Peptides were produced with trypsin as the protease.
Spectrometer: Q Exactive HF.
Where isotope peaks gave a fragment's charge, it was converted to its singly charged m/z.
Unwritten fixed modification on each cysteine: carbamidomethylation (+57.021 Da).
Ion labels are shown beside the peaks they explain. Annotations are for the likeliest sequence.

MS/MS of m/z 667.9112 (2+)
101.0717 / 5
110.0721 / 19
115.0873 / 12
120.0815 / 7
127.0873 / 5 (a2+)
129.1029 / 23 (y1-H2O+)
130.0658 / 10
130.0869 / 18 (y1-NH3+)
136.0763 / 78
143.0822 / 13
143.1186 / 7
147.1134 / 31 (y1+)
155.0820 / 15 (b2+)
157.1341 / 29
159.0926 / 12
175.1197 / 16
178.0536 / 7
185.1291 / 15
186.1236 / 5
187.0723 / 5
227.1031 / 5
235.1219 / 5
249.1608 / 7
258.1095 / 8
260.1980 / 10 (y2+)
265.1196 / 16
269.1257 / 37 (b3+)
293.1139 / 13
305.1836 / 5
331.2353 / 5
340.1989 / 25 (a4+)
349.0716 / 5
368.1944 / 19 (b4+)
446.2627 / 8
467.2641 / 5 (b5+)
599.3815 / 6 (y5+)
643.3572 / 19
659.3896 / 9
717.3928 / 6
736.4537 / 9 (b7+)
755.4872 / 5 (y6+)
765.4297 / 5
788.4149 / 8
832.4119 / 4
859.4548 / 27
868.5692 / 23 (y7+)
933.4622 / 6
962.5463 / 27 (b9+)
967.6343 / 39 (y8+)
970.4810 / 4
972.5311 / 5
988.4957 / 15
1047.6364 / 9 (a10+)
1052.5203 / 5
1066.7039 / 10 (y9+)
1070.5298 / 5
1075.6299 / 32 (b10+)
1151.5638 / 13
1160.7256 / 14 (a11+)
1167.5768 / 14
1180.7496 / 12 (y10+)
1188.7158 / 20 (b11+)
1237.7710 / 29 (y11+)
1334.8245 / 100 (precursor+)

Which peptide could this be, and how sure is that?
PGNVVLRPELLK
How sure: high
Other possibilities: nothing close

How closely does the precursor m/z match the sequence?
The error is -0.2 ppm relative to the theoretical m/z of 667.9114.

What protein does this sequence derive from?
Fructose-bisphosphate aldolase (fba2, A0ABY3Z4Z8), residues 217 to 228.

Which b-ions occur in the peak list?
b2, b3, b4, b5, b7, b9, b10 and b11.

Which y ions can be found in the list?
y1, y2, y5, y6, y7, y8, y9, y10 and y11.